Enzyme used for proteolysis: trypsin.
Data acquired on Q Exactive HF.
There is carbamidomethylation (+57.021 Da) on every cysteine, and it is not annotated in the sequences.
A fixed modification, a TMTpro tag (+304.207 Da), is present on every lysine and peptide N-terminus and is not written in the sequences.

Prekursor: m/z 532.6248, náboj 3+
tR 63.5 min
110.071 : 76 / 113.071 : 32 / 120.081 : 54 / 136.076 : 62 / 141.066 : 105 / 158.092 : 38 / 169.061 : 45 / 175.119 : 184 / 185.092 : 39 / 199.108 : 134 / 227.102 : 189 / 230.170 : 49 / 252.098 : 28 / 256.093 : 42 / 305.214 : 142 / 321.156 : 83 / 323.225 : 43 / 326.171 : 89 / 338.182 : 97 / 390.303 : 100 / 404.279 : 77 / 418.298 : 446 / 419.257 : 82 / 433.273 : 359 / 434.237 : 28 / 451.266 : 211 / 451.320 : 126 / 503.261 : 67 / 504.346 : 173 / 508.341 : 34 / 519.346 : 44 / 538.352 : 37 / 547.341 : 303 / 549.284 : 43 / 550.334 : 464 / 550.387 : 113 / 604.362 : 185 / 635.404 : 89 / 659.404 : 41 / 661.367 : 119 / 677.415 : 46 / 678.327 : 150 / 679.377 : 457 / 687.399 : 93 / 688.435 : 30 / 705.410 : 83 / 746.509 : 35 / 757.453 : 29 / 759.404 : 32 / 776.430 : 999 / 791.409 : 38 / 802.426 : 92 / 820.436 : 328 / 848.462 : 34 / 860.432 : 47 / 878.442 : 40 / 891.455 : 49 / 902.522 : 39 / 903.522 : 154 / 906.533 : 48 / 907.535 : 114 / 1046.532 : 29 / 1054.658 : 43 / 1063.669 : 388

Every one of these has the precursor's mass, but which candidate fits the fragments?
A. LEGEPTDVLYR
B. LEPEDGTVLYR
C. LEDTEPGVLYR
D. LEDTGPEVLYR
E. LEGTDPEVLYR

E, i.e. LEGTDPEVLYR.

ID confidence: confident
Fragment annotation: y6 776.43; y4 550.33; y5 679.38; b1 418.30; b5 820.44; b2 547.34; y3 451.27; int PE 227.10; b3 604.36; y1 175.12; whole tag 305.21; int PE-CO 199.11; y5-H2O 661.37; a1 390.30; y2 338.18; b4-H2O 687.40; b5-H2O 802.43; int PEV 326.17; b4 705.41; y2-NH3 321.16; imm(Y) 136.08; y7 891.46; a4 677.42; a2 519.35; y1-NH3 158.09; y6-NH3 759.40; b7 1046.53; y3-NH3 434.24